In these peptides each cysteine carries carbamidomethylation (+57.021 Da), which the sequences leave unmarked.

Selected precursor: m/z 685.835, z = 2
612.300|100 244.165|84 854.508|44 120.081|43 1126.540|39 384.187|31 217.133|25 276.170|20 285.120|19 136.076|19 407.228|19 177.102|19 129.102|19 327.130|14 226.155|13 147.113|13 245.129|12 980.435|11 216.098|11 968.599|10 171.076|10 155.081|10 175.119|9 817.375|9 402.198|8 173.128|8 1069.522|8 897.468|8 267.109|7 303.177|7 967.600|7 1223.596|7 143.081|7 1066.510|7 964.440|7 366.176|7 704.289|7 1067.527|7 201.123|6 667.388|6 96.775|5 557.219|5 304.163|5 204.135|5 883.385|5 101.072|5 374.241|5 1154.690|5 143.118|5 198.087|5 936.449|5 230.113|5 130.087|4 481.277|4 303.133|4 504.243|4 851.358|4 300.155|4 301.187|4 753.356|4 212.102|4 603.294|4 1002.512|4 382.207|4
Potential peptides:
#1 FPGGDTEFLYPK, almost certain
Modified residues: none | Formula: C66H91N13O19 | Calculated monoisotopic mass: 1369.6554 Da | Share of listed intensity explained: 58% | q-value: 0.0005 | Measured neutral mass: 1369.655 Da | Termini: one end was not made by the enzyme | Order taken from the database: G4-D5, T6-E7
Labelled peaks: 120.081 is F immonium; 129.102 is y1-18; 130.087 is y1-17; 136.076 is Y immonium; 147.113 is y1; 155.081 is int(PG); 212.102 is int(PGG); 217.133 is a2; 226.155 is y2-18; 244.165 is y2; 245.129 is b2; 327.130 is int(PGGD); 407.228 is y3; 557.219 is int(PGGDTE); 603.294 is y11-18^2+; 612.300 is y11^2+; 667.388 is y5; 704.289 is b7; 851.358 is b8; 897.468 is y7; 936.449 is a9; 964.440 is b9; 1069.522 is y9; 1126.540 is y10; 1223.596 is y11

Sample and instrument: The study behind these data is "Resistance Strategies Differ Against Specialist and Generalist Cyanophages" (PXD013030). Peptides were generated by digestion with trypsin. Spectra were recorded on Q Exactive using HCD fragmentation.